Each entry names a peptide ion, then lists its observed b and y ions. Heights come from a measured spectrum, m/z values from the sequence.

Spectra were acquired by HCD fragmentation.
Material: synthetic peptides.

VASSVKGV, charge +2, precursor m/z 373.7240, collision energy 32
118.086: 4 (y1)
171.113: 52 (b2)
175.108: 3 (y2)
258.145: 2 (b3)
303.203: 100 (y3)
315.184: 4 (b7(2+))
345.177: 9 (b4)
402.271: 15 (y4)
489.303: 12 (y5)
576.335: 38 (y6)
629.362: 14 (b7)
647.372: 28 (y7)

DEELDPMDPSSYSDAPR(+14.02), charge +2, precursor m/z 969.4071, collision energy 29
189.135: 3 (y1)
245.077: 36 (b2)
357.224: 21 (y3)
374.119: 57 (b3)
487.203: 7 (b4)
559.283: 6 (y5)
602.230: 17 (b5)
668.796: 59 (y12(2+))
726.309: 4 (y13(2+))
896.411: 5 (y8)
993.464: 100 (y9)
1108.491: 19 (y10)
1239.531: 7 (y11)
1336.584: 76 (y12)
1451.611: 19 (y13)

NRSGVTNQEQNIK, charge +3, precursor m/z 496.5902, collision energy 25
147.113: 18 (y1)
257.640: 2 (b5(2+))
260.197: 7 (y2)
271.151: 7 (b2)
308.164: 16 (b6(2+))
358.183: 2 (b3)
365.186: 13 (b7(2+))
374.240: 12 (y3)
380.203: 8 (y6(2+))
415.205: 29 (b4)
429.215: 18 (b8(2+))
437.225: 10 (y7(2+))
487.749: 11 (y8(2+))
493.736: 7 (b9(2+))
502.298: 41 (y4)
514.273: 100 (b5)
557.765: 2 (b10(2+))
614.787: 4 (b11(2+))
615.321: 43 (b6)
631.341: 62 (y5)
671.329: 4 (b12(2+))
729.364: 21 (b7)
759.400: 33 (y6)
857.422: 9 (b8)
873.442: 17 (y7)
974.490: 3 (y8)
986.465: 1 (b9)

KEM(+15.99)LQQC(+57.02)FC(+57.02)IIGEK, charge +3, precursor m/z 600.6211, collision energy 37
147.113: 40 (y1)
258.145: 22 (b2)
276.155: 11 (y2)
323.665: 13 (b5(2+))
333.177: 100 (y3)
387.694: 9 (b6(2+))
405.180: 30 (b3)
433.726: 2 (y7(2+))
446.261: 90 (y4)
467.710: 7 (b7(2+))
518.264: 46 (b4)
559.345: 47 (y5)
646.323: 33 (b5)
719.376: 76 (y6)
774.381: 20 (b6)
866.444: 48 (y7)
934.412: 6 (b7)
1026.475: 18 (y8)
1154.533: 2 (y9)
1241.511: 2 (b9)

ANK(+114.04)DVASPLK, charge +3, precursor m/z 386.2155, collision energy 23
147.113: 9 (y1)
179.128: 6 (y3(2+))
186.087: 13 (b2)
214.616: 6 (b3(2+))
222.644: 10 (y4(2+))
258.163: 4 (y5(2+))
260.197: 5 (y2)
272.130: 13 (b4(2+))
321.664: 8 (b5(2+))
357.182: 6 (b6(2+))
357.250: 58 (y3)
400.698: 2 (b7(2+))
428.225: 6 (b3)
444.282: 74 (y4)
486.280: 15 (y8(2+))
515.319: 100 (y5)
543.252: 31 (b4)
614.387: 9 (y6)
642.321: 16 (b5)
713.358: 4 (b6)
729.414: 9 (y7)

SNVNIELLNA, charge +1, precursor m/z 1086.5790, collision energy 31
202.082: 74 (b2)
204.098: 16 (y2)
301.151: 63 (b3)
415.194: 100 (b4)
528.278: 92 (b5)
657.320: 80 (b6)
770.404: 55 (b7)
883.488: 18 (b8)

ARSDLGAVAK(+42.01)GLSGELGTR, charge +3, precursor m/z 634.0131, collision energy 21
175.119: 4 (y1)
276.167: 5 (y2)
333.188: 21 (y3)
336.177: 5 (b7(2+))
360.188: 1 (y7(2+))
385.711: 14 (b8(2+))
416.730: 7 (y8(2+))
421.230: 9 (b9(2+))
430.204: 1 (b4)
445.241: 8 (y9(2+))
446.272: 12 (y4)
506.283: 46 (b10(2+))
530.293: 23 (y10(2+))
534.793: 55 (b11(2+))
565.812: 28 (y11(2+))
575.315: 9 (y5)
591.336: 34 (b12(2+))
600.310: 2 (b6)
615.346: 9 (y12(2+))
632.336: 84 (y6)
634.852: 46 (b13(2+))
663.362: 5 (b14(2+))
671.347: 31 (b7)
719.368: 100 (y7)
727.884: 17 (b15(2+))
770.416: 48 (b8)
784.426: 12 (b16(2+))
793.431: 1 (y16(2+))
812.936: 5 (b17(2+))
832.452: 24 (y8)
841.453: 32 (b9)
863.460: 3 (b18(2+))
889.474: 100 (y9)
1011.558: 20 (b10)
1059.579: 20 (y10)
1068.580: 23 (b11)
1130.616: 14 (y11)
1181.664: 3 (b12)

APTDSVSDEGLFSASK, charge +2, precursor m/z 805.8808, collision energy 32
147.113: 7 (y1)
169.097: 34 (b2)
234.145: 22 (y2)
270.145: 11 (b3)
305.182: 17 (y3)
385.172: 25 (b4)
392.214: 37 (y4)
472.204: 13 (b5)
539.282: 33 (y5)
571.272: 7 (b6)
652.366: 5 (y6)
658.304: 2 (b7)
709.388: 26 (y7)
721.836: 1 (y14(2+))
770.362: 36 (y15(2+))
773.331: 5 (b8)
838.430: 26 (y8)
902.374: 2 (b9)
953.457: 23 (y9)
959.395: 5 (b10)
1040.490: 100 (y10)
1072.479: 5 (b11)
1139.558: 27 (y11)
1219.548: 1 (b12)
1226.590: 31 (y12)
1306.580: 1 (b13)
1341.617: 29 (y13)
1442.665: 36 (y14)
1539.717: 1 (y15)

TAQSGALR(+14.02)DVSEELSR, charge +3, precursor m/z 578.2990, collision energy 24
173.092: 22 (b2)
301.151: 7 (b3)
360.680: 2 (y6(2+))
375.235: 2 (y3)
388.183: 4 (b4)
457.738: 2 (b9(2+))
504.278: 2 (y4)
507.272: 3 (b10(2+))
552.786: 3 (y9(2+))
609.328: 5 (y10(2+))
633.320: 3 (y5)
644.846: 5 (y11(2+))
673.357: 30 (y12(2+))
716.873: 94 (y13(2+))
720.352: 10 (y6)
780.902: 100 (y14(2+))
816.421: 8 (y15(2+))

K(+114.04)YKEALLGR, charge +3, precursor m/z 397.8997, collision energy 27
136.074: 1 (Y immonium)
173.116: 7 (y3(2+))
175.119: 7 (y1)
229.658: 5 (y4(2+))
232.140: 41 (y2)
332.177: 1 (b4(2+))
345.224: 100 (y3)
367.695: 5 (b5(2+))
393.745: 7 (y7(2+))
406.208: 5 (b2)
424.237: 2 (b6(2+))
458.309: 30 (y4)
475.277: 7 (y8(2+))
529.346: 17 (y5)
534.303: 2 (b3)
658.388: 14 (y6)
663.346: 4 (b4)
734.383: 14 (b5)
786.483: 8 (y7)
847.467: 6 (b6)
949.547: 5 (y8)

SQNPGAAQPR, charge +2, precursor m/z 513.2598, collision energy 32
216.098: 50 (b2)
272.172: 12 (y2)
330.141: 5 (b3)
348.693: 27 (y7(2+))
471.267: 8 (y4)
542.305: 10 (y5)
599.326: 17 (y6)
696.379: 100 (y7)
810.422: 38 (y8)

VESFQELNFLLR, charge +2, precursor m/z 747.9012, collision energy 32
175.119: 39 (y1)
229.118: 80 (b2)
288.203: 27 (y2)
316.150: 40 (b3)
401.287: 22 (y3)
516.795: 10 (y8(2+))
548.355: 30 (y4)
662.398: 63 (y5)
775.482: 78 (y6)
904.525: 100 (y7)
1032.584: 95 (y8)
1179.652: 40 (y9)
1266.684: 91 (y10)
1395.727: 8 (y11)